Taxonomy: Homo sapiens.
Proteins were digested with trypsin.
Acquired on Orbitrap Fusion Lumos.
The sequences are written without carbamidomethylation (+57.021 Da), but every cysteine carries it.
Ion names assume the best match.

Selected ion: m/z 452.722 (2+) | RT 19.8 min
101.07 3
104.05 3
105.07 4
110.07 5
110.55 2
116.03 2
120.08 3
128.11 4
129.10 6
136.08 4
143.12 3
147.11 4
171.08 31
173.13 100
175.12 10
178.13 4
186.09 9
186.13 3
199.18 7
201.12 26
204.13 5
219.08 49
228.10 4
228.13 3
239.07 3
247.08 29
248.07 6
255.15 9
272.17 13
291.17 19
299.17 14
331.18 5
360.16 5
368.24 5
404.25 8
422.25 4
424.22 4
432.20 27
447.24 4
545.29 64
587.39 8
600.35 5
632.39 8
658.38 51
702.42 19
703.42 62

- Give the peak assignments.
  y1 +R 175.12; y2 +P 272.17; y3 +C 432.20; y4 +L 545.29; y5 +L 658.38; b2 +DM 247.08; b3 +L 360.16; y2-NH3 255.15; a2 219.08; imm(M) 104.05

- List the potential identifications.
  DMLLCPR
How sure: confident, 99%
Next best: none found

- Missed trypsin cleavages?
  Missed cleavages: none.

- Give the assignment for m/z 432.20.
  At m/z 432.20 the ion is y3, which denotes the last 3 residues (CPR), charge 1+.

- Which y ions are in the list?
  y1, y2, y3, y4 and y5.